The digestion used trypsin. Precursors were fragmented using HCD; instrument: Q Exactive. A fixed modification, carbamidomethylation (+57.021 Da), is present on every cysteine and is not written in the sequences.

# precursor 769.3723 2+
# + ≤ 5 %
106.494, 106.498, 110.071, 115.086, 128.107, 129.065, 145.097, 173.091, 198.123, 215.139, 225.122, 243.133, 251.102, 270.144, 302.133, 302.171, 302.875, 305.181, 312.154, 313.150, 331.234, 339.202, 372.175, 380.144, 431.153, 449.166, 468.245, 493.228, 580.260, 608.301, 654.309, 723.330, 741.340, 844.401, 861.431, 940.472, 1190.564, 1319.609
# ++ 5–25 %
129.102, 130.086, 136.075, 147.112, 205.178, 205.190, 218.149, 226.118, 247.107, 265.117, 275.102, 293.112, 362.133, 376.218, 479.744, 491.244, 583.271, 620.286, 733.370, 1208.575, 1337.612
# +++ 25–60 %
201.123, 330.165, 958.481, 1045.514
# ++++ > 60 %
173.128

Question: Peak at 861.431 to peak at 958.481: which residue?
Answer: The residue matching the gap of 97.050 is proline (P), residue mass 97.053.

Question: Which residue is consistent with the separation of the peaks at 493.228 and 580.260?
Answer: The peaks are 87.032 apart, matching serine (S) with residue mass 87.032.

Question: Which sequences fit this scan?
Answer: SIEYSPQLEDASAK (0.99)

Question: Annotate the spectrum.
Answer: 173.128 is a2; 958.481 is y9; 201.123 is b2; 1045.514 is y10; 330.165 is b3; 1208.575 is y11; 733.370 is y7; 376.218 is y4; 620.286 is y6; 226.118 is int PQ; 265.117 is int EY-28; 479.744 is y9^2; 491.244 is y5; 136.075 is Imm-Y; 1337.612 is y12; 129.102 is y1-18; 583.271 is int PQLED; 362.133 is int EYS-18; 218.149 is y2; 147.112 is y1; 130.086 is y1-17; 275.102 is int EY-18; 293.112 is int EY; 468.245 is int PQLE; 861.431 is y8; 844.401 is y8-17; 243.133 is int IE; 940.472 is y9-18; 305.181 is y3; 380.144 is int EYS; 251.102 is int YS; 312.154 is b3-18; 339.202 is int PQL; 493.228 is b4; 1319.609 is y12-18; 215.139 is int IE-28; 654.309 is int PQLEDA; 302.171 is a3; 313.150 is int SPQ; 225.122 is int IE-18; 198.123 is int PQ-28; 580.260 is b5; 1190.564 is y11-18